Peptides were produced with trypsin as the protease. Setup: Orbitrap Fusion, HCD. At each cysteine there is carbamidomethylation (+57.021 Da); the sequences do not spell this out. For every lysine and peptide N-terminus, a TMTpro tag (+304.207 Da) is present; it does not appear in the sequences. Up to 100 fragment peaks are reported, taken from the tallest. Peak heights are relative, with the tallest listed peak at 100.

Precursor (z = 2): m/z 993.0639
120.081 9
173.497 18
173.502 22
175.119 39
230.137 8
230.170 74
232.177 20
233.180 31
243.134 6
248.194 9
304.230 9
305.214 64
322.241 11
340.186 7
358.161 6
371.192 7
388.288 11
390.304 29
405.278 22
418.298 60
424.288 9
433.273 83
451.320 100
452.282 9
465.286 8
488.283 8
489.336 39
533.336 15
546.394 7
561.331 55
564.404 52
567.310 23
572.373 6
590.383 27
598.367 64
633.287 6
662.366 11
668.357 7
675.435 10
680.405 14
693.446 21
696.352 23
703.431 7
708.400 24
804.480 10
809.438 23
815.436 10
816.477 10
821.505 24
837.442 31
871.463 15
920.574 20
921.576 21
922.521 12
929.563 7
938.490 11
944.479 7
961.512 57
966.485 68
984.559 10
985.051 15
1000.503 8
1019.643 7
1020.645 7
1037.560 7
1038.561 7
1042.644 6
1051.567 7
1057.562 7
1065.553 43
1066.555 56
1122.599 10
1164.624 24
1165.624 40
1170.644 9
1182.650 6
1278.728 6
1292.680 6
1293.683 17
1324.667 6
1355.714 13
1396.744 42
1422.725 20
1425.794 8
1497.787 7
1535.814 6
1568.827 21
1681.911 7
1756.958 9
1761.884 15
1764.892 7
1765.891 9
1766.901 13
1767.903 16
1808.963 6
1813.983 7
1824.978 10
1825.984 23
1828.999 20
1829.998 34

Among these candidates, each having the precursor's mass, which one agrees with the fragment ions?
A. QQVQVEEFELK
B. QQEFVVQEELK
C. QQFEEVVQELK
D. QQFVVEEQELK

Pick C, QQFEEVVQELK. How many b and y ions match? 6 for A, 7 for B, 14 for C and 9 for D.

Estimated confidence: near certain
Fragment annotation:
ion	m/z
immonium F	120.081
cleaved tag	305.214
int. EEV	358.161
int. QEL	371.192
a1	405.278
b1	433.273
y1	451.320
a2	533.336
y2-H2O	546.394
b2	561.331
y2	564.404
y3-H2O	675.435
a3	680.405
y3	693.446
b3	708.400
y4-NH3	804.480
y4	821.505
b4	837.442
y5	920.574
y5 13C	921.576
a5	938.490
b5	966.485
precursor-NH3++	984.559
y6	1019.643
y6 13C	1020.645
a6	1037.560
a6 13C	1038.561
b6	1065.553
b6 13C	1066.555
b7	1164.624
b8	1292.680
y10-NH3	1535.814
Apparently also in the isolation window: LATPELLEQAQALER, 2+, precursor 993.56. Ions: y1 175.119, y4 488.283, b2 489.336, b3 590.383, y7 815.436, b5 816.477, b6 929.563, y8 944.479, b7 1042.644, y9 1057.562, y10 1170.644, y12 1396.744, y13 1497.787, y14 1568.827